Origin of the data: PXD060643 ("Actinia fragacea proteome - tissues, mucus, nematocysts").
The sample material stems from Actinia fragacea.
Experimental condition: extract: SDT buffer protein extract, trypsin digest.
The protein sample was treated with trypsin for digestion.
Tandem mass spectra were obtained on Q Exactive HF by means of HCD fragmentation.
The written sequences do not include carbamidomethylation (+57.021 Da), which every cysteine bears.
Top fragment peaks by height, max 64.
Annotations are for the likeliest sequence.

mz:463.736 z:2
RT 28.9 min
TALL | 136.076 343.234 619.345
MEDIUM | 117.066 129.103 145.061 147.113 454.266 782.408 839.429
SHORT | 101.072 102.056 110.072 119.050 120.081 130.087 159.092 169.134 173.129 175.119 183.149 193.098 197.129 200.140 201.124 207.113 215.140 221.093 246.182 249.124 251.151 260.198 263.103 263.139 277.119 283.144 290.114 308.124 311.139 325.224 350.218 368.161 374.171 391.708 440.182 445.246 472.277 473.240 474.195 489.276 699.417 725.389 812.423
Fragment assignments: 147.11 y1 | 246.18 y2 | 343.23 y3 | 472.28 y4 | 619.35 y5 | 782.41 y6 | 391.71 y6²⁺ | 839.43 y7 | 145.06 b2 | 308.12 b3 | 129.10 y1-H2O | 130.09 y1-NH3 | 325.22 y3-H2O | 454.27 y4-H2O | 290.11 b3-H2O | 117.07 a2 | 169.13 internal PV-CO | 193.10 internal GY-CO | 197.13 internal PV | 221.09 internal GY | 249.12 internal FE-CO | 277.12 internal FE | 283.14 internal YF-CO | 311.14 internal YF | 368.16 internal GYF | 374.17 internal FEP | 440.18 internal YFE | 473.24 internal FEPV | 102.06 imm(E) | 120.08 imm(F) | 136.08 imm(Y)
Candidates, best first: {"SGYFEPVK": "high"}
Modified residues: none
Cleavages seen: 7 of 7
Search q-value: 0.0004
Protein match: Caprin-1-like (LOC116302796, A0A6P8IND7)
Location: 213-220
Order not shown by the fragments: none